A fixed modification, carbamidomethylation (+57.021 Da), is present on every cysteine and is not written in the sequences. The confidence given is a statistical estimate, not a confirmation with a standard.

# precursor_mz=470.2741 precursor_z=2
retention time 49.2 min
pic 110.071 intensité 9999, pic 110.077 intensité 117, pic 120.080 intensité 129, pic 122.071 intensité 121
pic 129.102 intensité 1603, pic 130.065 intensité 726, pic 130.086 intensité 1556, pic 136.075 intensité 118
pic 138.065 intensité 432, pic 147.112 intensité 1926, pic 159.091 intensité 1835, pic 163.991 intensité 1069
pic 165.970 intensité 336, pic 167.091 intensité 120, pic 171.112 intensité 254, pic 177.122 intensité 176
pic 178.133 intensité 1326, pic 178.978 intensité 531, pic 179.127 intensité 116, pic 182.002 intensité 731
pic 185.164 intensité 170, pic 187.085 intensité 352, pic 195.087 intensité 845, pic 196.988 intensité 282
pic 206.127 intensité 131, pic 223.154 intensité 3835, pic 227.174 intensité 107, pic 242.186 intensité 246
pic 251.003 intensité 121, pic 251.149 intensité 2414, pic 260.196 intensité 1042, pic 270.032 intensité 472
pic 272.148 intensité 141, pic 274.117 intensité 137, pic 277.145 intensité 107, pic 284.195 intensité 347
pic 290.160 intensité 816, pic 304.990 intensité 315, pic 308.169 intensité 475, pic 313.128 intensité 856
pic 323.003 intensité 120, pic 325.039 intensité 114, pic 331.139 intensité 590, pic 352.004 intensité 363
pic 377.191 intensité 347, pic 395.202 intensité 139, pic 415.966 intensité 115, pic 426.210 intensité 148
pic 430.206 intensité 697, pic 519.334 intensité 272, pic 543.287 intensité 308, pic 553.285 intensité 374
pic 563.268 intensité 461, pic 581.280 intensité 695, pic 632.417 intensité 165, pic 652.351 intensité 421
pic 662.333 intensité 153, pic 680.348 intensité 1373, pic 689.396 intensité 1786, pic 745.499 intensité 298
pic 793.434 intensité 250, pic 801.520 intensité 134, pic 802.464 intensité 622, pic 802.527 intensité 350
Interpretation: HIGSWVIK
Confidence: firm
Monoisotopic mass: 938.5338 Da | Share of listed intensity explained: 73% | Bonds covered: 6 of 7 | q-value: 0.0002
Peaks accounted for:
pic 110.071 intensité 9999 imm. H, pic 110.077 intensité 117 unknown, pic 120.080 intensité 129 unknown, pic 122.071 intensité 121 unknown
pic 129.102 intensité 1603 y1-H2O, pic 130.065 intensité 726 unknown, pic 130.086 intensité 1556 y1-NH3, pic 136.075 intensité 118 unknown
pic 138.065 intensité 432 unknown, pic 147.112 intensité 1926 y1, pic 159.091 intensité 1835 imm. W, pic 163.991 intensité 1069 unknown
pic 165.970 intensité 336 unknown, pic 167.091 intensité 120 unknown, pic 171.112 intensité 254 internal-IG, pic 177.122 intensité 176 unknown
pic 178.133 intensité 1326 unknown, pic 178.978 intensité 531 unknown, pic 179.127 intensité 116 unknown, pic 182.002 intensité 731 unknown
pic 185.164 intensité 170 unknown, pic 187.085 intensité 352 unknown, pic 195.087 intensité 845 unknown, pic 196.988 intensité 282 unknown
pic 206.127 intensité 131 unknown, pic 223.154 intensité 3835 a2, pic 227.174 intensité 107 unknown, pic 242.186 intensité 246 y2-H2O
pic 251.003 intensité 121 unknown, pic 251.149 intensité 2414 b2, pic 260.196 intensité 1042 y2, pic 270.032 intensité 472 unknown
pic 272.148 intensité 141 unknown, pic 274.117 intensité 137 internal-SW, pic 277.145 intensité 107 unknown, pic 284.195 intensité 347 unknown
pic 290.160 intensité 816 b3-H2O, pic 304.990 intensité 315 unknown, pic 308.169 intensité 475 b3, pic 313.128 intensité 856 internal-GSW-H2O
pic 323.003 intensité 120 unknown, pic 325.039 intensité 114 unknown, pic 331.139 intensité 590 internal-GSW, pic 352.004 intensité 363 unknown
pic 377.191 intensité 347 b4-H2O, pic 395.202 intensité 139 b4, pic 415.966 intensité 115 unknown, pic 426.210 intensité 148 unknown
pic 430.206 intensité 697 internal-GSWV, pic 519.334 intensité 272 unknown, pic 543.287 intensité 308 unknown, pic 553.285 intensité 374 a5
pic 563.268 intensité 461 b5-H2O, pic 581.280 intensité 695 b5, pic 632.417 intensité 165 unknown, pic 652.351 intensité 421 a6
pic 662.333 intensité 153 b6-H2O, pic 680.348 intensité 1373 b6, pic 689.396 intensité 1786 y6, pic 745.499 intensité 298 unknown
pic 793.434 intensité 250 b7, pic 801.520 intensité 134 unknown, pic 802.464 intensité 622 unknown, pic 802.527 intensité 350 unknown

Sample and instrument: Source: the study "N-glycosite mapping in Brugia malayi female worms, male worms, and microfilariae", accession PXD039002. The origin of the sample is Brugia malayi. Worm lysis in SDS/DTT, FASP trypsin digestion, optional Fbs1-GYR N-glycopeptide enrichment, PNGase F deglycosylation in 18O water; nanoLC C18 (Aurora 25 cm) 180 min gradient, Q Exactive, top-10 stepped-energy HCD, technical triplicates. Experimental condition: material: whole worms; time: adult female; treatment: PNGase F deglycosylation in 18O water; extract: total tryptic peptides (no enrichment). Proteolysis was carried out with trypsin. Spectra were acquired by HCD fragmentation; the instrument was Q Exactive.